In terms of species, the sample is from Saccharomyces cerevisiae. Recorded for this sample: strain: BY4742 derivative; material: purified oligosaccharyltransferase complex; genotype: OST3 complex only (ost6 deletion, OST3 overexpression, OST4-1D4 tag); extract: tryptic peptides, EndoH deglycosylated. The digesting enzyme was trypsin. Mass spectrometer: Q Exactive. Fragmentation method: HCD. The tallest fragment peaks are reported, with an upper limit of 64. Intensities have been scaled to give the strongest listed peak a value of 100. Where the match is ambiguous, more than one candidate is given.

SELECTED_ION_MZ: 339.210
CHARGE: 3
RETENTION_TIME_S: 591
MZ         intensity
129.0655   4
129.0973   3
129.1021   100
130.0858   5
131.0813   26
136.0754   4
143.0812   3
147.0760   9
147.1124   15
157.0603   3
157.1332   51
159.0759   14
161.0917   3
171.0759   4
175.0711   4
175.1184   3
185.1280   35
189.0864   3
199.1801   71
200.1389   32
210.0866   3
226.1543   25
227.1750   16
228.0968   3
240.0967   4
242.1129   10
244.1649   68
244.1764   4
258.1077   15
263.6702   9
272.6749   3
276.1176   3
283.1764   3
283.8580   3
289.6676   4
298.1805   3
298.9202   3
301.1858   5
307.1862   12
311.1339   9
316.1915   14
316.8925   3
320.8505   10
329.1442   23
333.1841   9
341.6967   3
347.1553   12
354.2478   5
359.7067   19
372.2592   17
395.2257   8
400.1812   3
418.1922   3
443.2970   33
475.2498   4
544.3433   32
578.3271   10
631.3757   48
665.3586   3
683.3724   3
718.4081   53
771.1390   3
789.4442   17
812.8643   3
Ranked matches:
  ILASSTAKPK 99%
Theoretical neutral mass: 1014.6073 Da
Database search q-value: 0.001
Source protein: Dolichyl-diphosphooligosaccharide--protein glycosyltransferase subunit SWP1 (SWP1, Q02795)
Position in protein: 138-147
Organism: Saccharomyces cerevisiae
Neutral mass: 1014.608 Da
Residues the ladder does not order: none
Peak labels: 129.10 is y1-H2O, 130.09 is y1-NH3, 131.08 is int(AS-CO), 147.08 is int(SS-CO), 147.11 is y1, 157.06 is int(SS-H2O), 157.13 is int(LA-CO), 159.08 is int(AS), 161.09 is int(ST-CO), 171.08 is int(ST-H2O), 175.07 is int(SS), 185.13 is int(LA), 189.09 is int(ST), 199.18 is a2, 200.14 is int(AK), 226.15 is y2-H2O, 227.18 is b2, 244.16 is y2, 258.11 is int(SST-H2O), 263.67 is y5-H2O²⁺, 272.67 is y5²⁺, 276.12 is int(SST), 283.18 is int(TAK-H2O), 301.19 is int(TAK), 307.19 is y6-H2O²⁺, 316.19 is y6²⁺, 347.16 is int(ASST), 354.25 is y3-H2O, 359.71 is y7²⁺, 372.26 is y3, 395.23 is y8²⁺, 443.30 is y4, 544.34 is y5, 631.38 is y6, 718.41 is y7, 789.44 is y8